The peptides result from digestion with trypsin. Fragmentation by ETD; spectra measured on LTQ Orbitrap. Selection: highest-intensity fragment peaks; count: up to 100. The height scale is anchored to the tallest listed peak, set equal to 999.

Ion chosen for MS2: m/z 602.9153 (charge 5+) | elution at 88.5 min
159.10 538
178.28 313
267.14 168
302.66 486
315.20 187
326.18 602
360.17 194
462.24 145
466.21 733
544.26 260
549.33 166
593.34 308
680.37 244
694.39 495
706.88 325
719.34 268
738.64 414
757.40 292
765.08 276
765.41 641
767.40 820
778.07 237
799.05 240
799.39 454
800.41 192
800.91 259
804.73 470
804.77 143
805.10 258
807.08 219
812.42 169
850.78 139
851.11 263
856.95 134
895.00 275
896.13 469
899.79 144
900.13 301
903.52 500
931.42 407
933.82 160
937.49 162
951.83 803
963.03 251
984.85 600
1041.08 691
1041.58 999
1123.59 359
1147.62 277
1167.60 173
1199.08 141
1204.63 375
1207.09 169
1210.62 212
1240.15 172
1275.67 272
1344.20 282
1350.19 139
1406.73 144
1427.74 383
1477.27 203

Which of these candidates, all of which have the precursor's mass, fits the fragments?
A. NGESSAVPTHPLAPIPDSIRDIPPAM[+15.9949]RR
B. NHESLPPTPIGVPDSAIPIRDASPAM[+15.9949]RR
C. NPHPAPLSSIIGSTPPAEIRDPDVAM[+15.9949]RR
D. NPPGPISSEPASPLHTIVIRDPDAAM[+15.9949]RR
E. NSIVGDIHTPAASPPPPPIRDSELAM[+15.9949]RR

D: NPPGPISSEPASPLHTIVIRDPDAAM[+15.9949]RR. Matches among the c and z ions: 9 for A, 9 for B, 9 for C, 31 for D and 9 for E.

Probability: 99%
What each peak is: 159.10 -> z(1), 315.20 -> z(2), 462.24 -> z(3), 267.14 -> z(4)^2, 302.66 -> z(5)^2, 719.34 -> z(6), 360.17 -> z(6)^2, 931.42 -> z(8), 466.21 -> z(8)^2, 544.26 -> z(9)^2, 706.88 -> z(12)^2, 757.40 -> z(13)^2, 778.07 -> z(21)^3, 807.08 -> z(22)^3, 896.13 -> z(25)^3, 326.18 -> c(3), 593.34 -> c(6), 680.37 -> c(7), 767.40 -> c(8), 800.41 -> c(16)^2, 856.95 -> c(17)^2, 963.03 -> c(19)^2, 1041.08 -> c(20)^2, 694.39 -> c(20)^3, 765.08 -> c(22)^3, 1204.63 -> c(23)^2, 1240.15 -> c(24)^2, 1275.67 -> c(25)^2, 850.78 -> c(25)^3, 899.79 -> c(26)^3, 951.83 -> c(27)^3, 765.41 -> c(22)^3 M+1, 800.91 -> c(16)^2 M+1, 851.11 -> c(25)^3 M+1, 900.13 -> c(26)^3 M+1, 1041.58 -> c(20)^2 M+1